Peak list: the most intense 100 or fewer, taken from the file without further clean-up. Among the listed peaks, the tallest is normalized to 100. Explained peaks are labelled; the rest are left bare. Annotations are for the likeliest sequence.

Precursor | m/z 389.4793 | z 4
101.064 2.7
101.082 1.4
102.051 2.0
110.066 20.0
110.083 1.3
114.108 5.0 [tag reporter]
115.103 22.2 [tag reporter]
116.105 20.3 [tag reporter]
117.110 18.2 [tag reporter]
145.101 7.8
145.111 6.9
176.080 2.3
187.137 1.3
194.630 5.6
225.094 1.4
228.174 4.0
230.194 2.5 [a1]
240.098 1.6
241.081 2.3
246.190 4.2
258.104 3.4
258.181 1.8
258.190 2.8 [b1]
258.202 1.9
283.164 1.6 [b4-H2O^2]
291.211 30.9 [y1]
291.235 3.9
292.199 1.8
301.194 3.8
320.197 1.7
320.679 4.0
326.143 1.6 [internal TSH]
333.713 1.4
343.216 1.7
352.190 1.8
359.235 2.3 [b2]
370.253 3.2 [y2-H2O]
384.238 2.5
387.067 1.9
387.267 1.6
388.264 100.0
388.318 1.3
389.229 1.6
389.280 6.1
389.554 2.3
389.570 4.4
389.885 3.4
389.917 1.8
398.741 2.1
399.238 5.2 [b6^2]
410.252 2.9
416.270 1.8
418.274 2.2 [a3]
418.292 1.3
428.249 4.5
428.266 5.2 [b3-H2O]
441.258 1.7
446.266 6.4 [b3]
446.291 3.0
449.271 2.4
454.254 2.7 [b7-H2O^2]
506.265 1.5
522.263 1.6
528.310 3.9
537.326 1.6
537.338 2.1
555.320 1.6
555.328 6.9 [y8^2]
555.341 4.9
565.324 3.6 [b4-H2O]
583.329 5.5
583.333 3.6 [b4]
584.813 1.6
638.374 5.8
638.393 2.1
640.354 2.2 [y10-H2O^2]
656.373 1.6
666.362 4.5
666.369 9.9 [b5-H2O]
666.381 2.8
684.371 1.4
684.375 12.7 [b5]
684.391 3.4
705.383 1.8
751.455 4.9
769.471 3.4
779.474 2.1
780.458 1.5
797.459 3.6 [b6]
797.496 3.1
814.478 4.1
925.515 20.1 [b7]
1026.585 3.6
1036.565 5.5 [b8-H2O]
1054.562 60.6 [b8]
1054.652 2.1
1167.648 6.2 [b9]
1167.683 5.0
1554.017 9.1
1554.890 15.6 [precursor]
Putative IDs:
1. (+144.10)-ITSHTLQELPK(+144.10), probability 0.99
Calculated mass: 1553.9021 Da
Precursor error: -9.0 ppm
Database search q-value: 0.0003
Protein match: ERBB-3 BINDING PROTEIN 1 (EBP1, Q96327)
Neutral mass: 1553.888 Da

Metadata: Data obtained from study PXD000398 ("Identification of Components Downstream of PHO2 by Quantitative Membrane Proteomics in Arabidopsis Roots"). Source species: Arabidopsis thaliana. Conditions of this sample: material: root; fraction: SCX fraction 48. Digested with trypsin. The peptides were measured on TripleTOF 5600.